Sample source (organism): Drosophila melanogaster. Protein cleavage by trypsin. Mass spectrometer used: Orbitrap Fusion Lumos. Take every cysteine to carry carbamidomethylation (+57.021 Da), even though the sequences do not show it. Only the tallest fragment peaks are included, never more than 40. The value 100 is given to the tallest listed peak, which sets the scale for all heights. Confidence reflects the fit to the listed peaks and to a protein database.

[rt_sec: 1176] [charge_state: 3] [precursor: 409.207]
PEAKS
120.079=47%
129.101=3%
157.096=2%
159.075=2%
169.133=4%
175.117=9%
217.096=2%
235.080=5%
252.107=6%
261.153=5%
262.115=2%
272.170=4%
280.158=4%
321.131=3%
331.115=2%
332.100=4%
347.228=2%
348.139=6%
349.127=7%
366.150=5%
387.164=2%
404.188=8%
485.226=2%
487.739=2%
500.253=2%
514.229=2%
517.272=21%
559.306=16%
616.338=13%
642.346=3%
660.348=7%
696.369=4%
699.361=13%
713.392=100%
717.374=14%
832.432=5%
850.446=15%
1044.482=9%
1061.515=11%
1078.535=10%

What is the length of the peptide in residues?
10 residues in total.

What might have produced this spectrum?
FNNHPVLNDR [99%]

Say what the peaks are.
175.117: y1
404.188: y3
517.272: y4
616.338: y5
713.392: y6
850.446: y7
1078.535: y9
262.115: b2
387.164: y3-NH3
696.369: y6-NH3
832.432: y7-H2O
1061.515: y9-NH3
252.107: int(NH)
366.150: int(NNH)
120.079: immonium F

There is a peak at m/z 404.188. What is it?
For m/z 404.188, the assignment is y3: the last 3 residues (NDR), charge 1+.